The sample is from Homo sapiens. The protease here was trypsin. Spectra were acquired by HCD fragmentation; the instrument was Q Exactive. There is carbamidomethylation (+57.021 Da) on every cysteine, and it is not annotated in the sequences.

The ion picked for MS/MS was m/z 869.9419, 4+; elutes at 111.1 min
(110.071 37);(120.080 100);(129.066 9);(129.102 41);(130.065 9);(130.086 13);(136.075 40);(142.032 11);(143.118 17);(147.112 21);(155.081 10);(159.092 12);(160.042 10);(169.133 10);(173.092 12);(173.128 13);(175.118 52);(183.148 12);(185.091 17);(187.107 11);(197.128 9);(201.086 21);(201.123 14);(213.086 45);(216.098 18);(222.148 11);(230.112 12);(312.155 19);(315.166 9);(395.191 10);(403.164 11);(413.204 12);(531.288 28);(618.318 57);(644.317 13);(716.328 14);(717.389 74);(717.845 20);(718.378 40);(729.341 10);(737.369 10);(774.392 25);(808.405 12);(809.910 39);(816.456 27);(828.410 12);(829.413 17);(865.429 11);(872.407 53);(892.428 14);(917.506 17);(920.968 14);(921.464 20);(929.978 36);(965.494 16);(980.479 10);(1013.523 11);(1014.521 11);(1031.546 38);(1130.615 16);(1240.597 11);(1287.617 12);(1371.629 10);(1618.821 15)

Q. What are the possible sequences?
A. AEICELLKDSQFLAPDVTSTQVNTVVSGALDR (prob. 99%)

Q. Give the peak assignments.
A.
m/z 120.080: imm(F)
m/z 129.066: int GA
m/z 173.092: a2
m/z 173.128: int VT-CO
m/z 175.118: y1
m/z 185.091: int PD-CO
m/z 187.107: int VS
m/z 201.086: b2
m/z 201.123: int VT
m/z 213.086: int PD
m/z 216.098: int SQ
m/z 230.112: int TQ
m/z 312.155: int PDV
m/z 315.166: int VNT
m/z 403.164: int EIC
m/z 413.204: int PDVT
m/z 531.288: y5
m/z 618.318: y6
m/z 644.317: b11²⁺
m/z 716.328: b6
m/z 717.389: y7
m/z 717.845: b12²⁺
m/z 774.392: b13²⁺
m/z 809.910: b14²⁺
m/z 816.456: y8
m/z 829.413: b7
m/z 917.506: y9
m/z 920.968: y18-H2O²⁺
m/z 921.464: y18-NH3²⁺
m/z 929.978: y18²⁺
m/z 965.494: b17²⁺
m/z 1014.521: y10-NH3
m/z 1031.546: y10
m/z 1130.615: y11
m/z 1287.617: b11
m/z 1618.821: b14

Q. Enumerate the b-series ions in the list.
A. b2, b6, b7, b11, b12, b13, b14 and b17.

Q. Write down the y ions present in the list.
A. y1, y5, y6, y7, y8, y9, y10, y11 and y18.

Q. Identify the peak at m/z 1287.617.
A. The signal at m/z 1287.617 is annotated b11: the first 11 residues (AEICELLKDSQ), charge 1+.

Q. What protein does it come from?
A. Nuclear factor related to kappa-B-binding protein (NFRKB, Q6P4R8), residues 598 to 629.